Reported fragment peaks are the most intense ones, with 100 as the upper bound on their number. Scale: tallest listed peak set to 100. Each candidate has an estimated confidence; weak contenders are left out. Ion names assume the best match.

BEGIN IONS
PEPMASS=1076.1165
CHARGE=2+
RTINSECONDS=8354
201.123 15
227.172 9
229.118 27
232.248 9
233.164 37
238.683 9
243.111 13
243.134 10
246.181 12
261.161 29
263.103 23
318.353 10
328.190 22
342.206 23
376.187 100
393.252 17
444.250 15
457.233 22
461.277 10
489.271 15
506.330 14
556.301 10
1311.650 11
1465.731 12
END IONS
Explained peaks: y2 (246.18); y3 (393.25); y4 (506.33); b2 (261.16); b3 (376.19); b4 (489.27); a2 (233.16); a4 (461.28); internal-DL-CO (201.12); internal-DL (229.12); internal-NQ (243.11); internal-LE (243.13); internal-FD (263.10); internal-DLLD (457.23)
Possible sequences:
- LFDLLDVLEFNQVVIFVK (confidence 90%)
Molecular formula: C105H163N21O27 | Theoretical neutral mass: 2150.2027 Da | Bonds covered: 6 of 17 | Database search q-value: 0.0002 | Protein: Spliceosome RNA helicase DDX39B (DDX39B, Q13838) | Position in protein: 278-295 | Taxon: Homo sapiens | Measured neutral mass: 2150.218 Da

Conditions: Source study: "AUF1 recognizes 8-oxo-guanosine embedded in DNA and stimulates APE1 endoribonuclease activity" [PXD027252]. organism=Homo sapiens. The sample was digested using trypsin. Precursors were fragmented using HCD; instrument: Q Exactive.